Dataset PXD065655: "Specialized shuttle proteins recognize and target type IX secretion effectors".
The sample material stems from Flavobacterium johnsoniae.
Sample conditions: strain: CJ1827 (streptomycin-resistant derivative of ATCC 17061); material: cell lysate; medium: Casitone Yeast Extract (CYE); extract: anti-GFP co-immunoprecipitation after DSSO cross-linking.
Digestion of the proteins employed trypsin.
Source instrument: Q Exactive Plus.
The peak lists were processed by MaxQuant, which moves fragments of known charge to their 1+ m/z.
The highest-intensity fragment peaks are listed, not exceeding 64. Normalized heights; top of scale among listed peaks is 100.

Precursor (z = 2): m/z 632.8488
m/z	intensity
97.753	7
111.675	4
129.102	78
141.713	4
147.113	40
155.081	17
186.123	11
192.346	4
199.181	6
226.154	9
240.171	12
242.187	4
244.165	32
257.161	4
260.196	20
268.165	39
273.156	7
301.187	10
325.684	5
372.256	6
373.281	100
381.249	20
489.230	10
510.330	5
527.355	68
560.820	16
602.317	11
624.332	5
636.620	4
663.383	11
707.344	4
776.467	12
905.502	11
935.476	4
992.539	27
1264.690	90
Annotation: [(147.113, "y1"), (244.165, "y2"), (372.256, "y3"), (663.383, "y5"), (776.467, "y6"), (905.502, "y7"), (992.539, "y8"), (560.820, "y9(2+)"), (273.156, "b3"), (489.230, "b5"), (602.317, "b6"), (129.102, "y1-H2O"), (226.154, "y2-H2O"), (624.332, "precursor-NH3(2+)"), (1264.690, "precursor")]
Sequence: SGKSEIYQKPK
Estimated probability: 99%
Formula: C56H93N15O18 | Monoisotopic mass: 1263.6823 Da | Explained intensity: 51% | Backbone bonds with an ion: 8 of 10 | From protein: prolyl oligopeptidase (SAMN05444388_101632, A0A1M5GZK3) | Location: 413-423 | Taxon: Flavobacterium johnsoniae | Measured neutral mass: 1263.683 Da | Residues the ladder does not order: S1-G2, Y7-Q8